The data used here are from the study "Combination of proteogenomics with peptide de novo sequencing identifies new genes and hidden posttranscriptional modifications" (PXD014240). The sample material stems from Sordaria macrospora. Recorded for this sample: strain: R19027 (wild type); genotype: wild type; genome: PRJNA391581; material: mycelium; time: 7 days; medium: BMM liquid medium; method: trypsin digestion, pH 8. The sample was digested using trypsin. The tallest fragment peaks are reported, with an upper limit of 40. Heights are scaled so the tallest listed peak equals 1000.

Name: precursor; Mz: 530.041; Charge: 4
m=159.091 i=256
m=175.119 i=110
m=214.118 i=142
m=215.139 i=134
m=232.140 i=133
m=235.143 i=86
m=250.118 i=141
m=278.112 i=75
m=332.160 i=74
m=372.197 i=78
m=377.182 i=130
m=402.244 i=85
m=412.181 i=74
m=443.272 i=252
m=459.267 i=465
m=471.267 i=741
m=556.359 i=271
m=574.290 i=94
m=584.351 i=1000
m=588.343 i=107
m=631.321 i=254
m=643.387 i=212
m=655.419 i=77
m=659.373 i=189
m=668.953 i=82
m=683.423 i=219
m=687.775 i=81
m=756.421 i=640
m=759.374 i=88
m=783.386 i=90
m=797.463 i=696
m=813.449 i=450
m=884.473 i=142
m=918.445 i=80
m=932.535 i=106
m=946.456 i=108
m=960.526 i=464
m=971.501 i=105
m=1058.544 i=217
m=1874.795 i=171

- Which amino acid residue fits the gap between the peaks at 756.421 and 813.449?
  A gap of 57.028 fits glycine (G), residue mass 57.021.

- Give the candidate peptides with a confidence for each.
  #1 RGASVIVNYVSSAGPANEVVK (near certain)

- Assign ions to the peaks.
  214.118 internal VN, 250.118 internal NY-CO, 278.112 internal NY, 372.197 b4, 377.182 internal VNY, 412.181 internal PANE, 443.272 a5, 471.267 b5, 556.359 a6, 584.351 b6, 588.343 y5, 659.373 y6, 683.423 b7, 756.421 y7, 797.463 b8, 813.449 y8, 884.473 y9, 932.535 a9, 960.526 b9, 971.501 y10, 1058.544 y11

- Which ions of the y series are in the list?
  y5, y6, y7, y8, y9, y10 and y11.

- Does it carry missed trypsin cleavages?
  Missed sites: 1, after R1.